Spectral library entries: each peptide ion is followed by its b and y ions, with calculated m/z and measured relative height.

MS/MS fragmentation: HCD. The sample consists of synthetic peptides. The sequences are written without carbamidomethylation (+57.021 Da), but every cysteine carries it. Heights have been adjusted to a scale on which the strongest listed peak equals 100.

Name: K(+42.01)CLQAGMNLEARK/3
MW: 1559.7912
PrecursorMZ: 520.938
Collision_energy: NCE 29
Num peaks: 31
147.113 7 y_1+
286.647 13 b_4++
303.214 2 y_2+
308.692 11 y_5++
322.165 21 b_5++
331.143 34 b_2+
350.676 23 b_6++
365.714 28 y_6++
374.251 28 y_3+
416.196 2 b_7++
431.234 15 y_7++
444.228 22 b_3+
459.745 18 y_8++
473.218 6 b_8++
495.263 24 y_9++
503.294 71 y_4+
529.760 12 b_9++
559.293 30 y_10++
572.286 38 b_4+
615.835 100 y_11++
616.378 47 y_5+
643.323 16 b_5+
695.850 75 y_12++
700.345 59 b_6+
730.421 65 y_6+
831.385 13 b_7+
861.461 12 y_7+
918.483 24 y_8+
945.428 12 b_8+
989.520 29 y_9+
1117.578 4 y_10+

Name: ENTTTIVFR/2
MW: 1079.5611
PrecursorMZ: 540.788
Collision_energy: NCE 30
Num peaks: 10
175.119 19 y_1+
244.093 19 b_2+
322.187 36 y_2+
345.140 4 b_3+
421.256 69 y_3+
534.340 62 y_4+
635.388 100 y_5+
736.435 68 y_6+
837.483 45 y_7+
951.526 5 y_8+

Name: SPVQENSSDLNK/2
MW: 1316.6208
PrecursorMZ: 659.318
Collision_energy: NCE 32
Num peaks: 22
147.113 26 y_1+
185.092 100 b_2+
261.156 54 y_2+
284.160 55 b_3+
374.240 36 y_3+
412.219 29 b_4+
489.267 16 y_4+
517.741 10 y_9++
541.262 19 b_5+
567.275 3 y_10++
576.299 23 y_5+
615.802 55 y_11++
655.305 7 b_6+
663.331 30 y_6+
742.337 7 b_7+
777.374 56 y_7+
906.416 97 y_8+
944.396 20 b_9+
1034.475 97 y_9+
1057.480 5 b_10+
1133.543 54 y_10+
1171.523 3 b_11+

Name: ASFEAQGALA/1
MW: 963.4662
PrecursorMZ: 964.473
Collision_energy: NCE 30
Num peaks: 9
203.139 12 y_2+
306.145 13 b_3+
435.187 100 b_4+
459.256 33 y_5+
506.225 52 b_5+
530.293 15 y_6+
634.283 44 b_6+
691.305 66 b_7+
762.342 58 b_8+

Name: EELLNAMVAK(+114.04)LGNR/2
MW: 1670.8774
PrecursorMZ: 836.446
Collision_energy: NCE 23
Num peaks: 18
259.092 22 b_2+
289.162 20 y_2+
346.183 42 y_3+
372.177 57 b_3+
459.267 59 y_4+
650.861 21 y_11++
670.341 35 b_6+
701.405 50 y_5+
707.403 42 y_12++
772.442 100 y_6+
801.381 33 b_7+
871.511 65 y_7+
900.450 32 b_8+
1002.551 62 y_8+
1073.588 43 y_9+
1187.631 95 y_10+
1213.625 21 b_10+
1326.709 35 b_11+

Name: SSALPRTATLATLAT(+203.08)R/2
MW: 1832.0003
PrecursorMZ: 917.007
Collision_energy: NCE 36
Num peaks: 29
175.071 11 b_2+
175.119 92 y_1+
246.108 100 b_3+
359.193 20 b_4+
479.246 4 y_2+
499.785 4 b_10++
535.304 6 b_11++
550.283 6 y_3+
585.828 18 b_12++
612.346 24 b_6+
663.367 6 y_4+
713.394 4 b_7+
737.915 56 y_12++
764.415 11 y_5+
794.457 40 y_13++
829.975 12 y_14++
835.452 19 y_6+
873.491 5 y_15++
885.479 6 b_9+
948.536 11 y_7+
998.563 11 b_10+
1049.584 18 y_8+
1069.600 23 b_11+
1120.621 30 y_9+
1170.648 28 b_12+
1221.668 37 y_10+
1283.732 21 b_13+
1354.769 15 b_14+
1658.896 11 b_15+

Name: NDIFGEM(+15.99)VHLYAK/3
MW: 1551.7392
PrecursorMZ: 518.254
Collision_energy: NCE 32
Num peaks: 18
147.113 33 y_1+
218.150 33 y_2+
230.077 97 b_2+
316.182 2 y_5++
343.161 44 b_3+
381.213 36 y_3+
439.234 12 y_7++
494.297 27 y_4+
503.755 9 y_8++
532.266 83 y_9++
605.800 100 y_10++
631.356 43 y_5+
662.342 8 y_11++
730.425 24 y_6+
877.460 16 y_7+
1006.503 4 y_8+
1063.524 26 y_9+
1210.593 4 y_10+